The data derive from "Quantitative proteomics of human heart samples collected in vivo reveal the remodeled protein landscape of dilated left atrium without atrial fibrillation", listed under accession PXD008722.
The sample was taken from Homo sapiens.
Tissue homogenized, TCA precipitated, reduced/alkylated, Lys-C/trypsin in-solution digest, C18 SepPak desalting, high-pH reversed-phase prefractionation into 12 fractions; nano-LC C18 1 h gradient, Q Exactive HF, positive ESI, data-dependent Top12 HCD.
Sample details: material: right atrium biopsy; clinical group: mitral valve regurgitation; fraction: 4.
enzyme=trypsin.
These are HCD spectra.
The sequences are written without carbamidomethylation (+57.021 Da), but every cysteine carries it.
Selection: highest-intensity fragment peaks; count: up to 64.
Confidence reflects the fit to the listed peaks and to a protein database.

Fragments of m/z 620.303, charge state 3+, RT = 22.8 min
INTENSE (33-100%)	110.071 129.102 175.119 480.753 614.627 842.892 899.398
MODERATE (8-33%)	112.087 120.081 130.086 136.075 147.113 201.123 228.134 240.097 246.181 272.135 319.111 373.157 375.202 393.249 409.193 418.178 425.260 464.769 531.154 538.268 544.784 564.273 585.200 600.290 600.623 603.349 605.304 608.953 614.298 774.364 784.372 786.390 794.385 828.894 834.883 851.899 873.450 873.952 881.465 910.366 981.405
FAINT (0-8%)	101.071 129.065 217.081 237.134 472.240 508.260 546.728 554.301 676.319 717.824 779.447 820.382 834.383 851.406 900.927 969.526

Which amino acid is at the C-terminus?
R, that is, arginine.

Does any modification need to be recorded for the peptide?
Nope.

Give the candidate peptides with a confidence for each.
RDHVFEDSYRELHR
Reliability: 99%

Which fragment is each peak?
* 175.119 = y(1)
* 425.260 = y(3)
* 554.301 = y(4)
* 480.753 = y(7)(2+)
* 538.268 = y(8)(2+)
* 676.319 = y(10)(2+)
* 794.385 = y(12)(2+)
* 851.899 = y(13)(2+)
* 272.135 = b(2)
* 409.193 = b(3)
* 508.260 = b(4)
* 784.372 = b(6)
* 899.398 = b(7)
* 717.824 = b(11)(2+)
* 774.364 = b(12)(2+)
* 842.892 = b(13)(2+)
* 472.240 = y(7)-17(2+)
* 834.383 = b(13)-17(2+)
* 614.298 = parent-18(3+)
* 614.627 = parent-17(3+)
* 237.134 = internal HV
* 110.071 = imm(H)
* 112.087 = imm(R-17)
* 120.081 = imm(F)
* 136.075 = imm(Y)
* 834.883 = b(13)-17(2+) M+1